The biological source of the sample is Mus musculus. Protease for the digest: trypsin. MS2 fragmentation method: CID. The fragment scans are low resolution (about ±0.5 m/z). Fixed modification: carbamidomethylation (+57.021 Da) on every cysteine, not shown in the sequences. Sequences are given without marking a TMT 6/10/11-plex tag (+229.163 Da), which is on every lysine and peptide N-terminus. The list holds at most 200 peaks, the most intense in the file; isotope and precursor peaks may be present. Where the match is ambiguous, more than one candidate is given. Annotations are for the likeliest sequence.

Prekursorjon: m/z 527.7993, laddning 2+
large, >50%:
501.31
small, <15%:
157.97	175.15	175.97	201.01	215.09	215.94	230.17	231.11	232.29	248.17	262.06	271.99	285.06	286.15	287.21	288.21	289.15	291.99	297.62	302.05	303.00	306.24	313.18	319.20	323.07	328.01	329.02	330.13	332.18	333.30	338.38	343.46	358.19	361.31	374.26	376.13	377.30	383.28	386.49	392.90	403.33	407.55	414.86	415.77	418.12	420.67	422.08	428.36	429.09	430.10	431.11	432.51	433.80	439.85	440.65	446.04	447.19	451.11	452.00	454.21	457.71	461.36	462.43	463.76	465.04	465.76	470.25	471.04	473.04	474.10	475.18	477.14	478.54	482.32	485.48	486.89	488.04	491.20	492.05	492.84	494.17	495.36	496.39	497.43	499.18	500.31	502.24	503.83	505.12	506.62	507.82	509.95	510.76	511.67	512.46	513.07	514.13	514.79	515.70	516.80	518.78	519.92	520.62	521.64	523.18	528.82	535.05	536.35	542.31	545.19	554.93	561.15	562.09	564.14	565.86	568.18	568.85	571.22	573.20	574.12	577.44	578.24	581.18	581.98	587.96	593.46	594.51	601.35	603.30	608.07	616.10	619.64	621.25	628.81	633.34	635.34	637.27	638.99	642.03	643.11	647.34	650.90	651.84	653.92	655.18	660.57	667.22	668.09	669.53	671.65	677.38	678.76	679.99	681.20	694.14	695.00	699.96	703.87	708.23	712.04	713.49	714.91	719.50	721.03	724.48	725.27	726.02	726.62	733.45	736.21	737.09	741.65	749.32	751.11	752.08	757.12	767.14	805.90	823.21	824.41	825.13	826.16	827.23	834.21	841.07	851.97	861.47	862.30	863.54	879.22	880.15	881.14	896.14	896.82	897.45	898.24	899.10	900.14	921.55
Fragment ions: {"694.14": "y6+", "474.10": "b2+", "573.20": "b3+", "736.21": "b4+", "880.15": "b6+", "518.78": "prec-H2O++", "475.18": "b2+ iso1", "574.12": "b3+ iso1", "695.00": "y6+ iso1", "737.09": "b4+ iso1", "881.14": "b6+ iso1"}
First choice: MIVYSGR, 90%
Elemental formula: C44[13C]4H80N11[15N]O12S
Calculated mass: 1053.5844 Da
Intensity explained: 10%
Cleavages seen: 5 of 6
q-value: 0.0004
Protein match: Seizure 6-like protein (Sez6l, Q6P1D5)
Location: 446-452
Order not shown by the fragments: S5-G6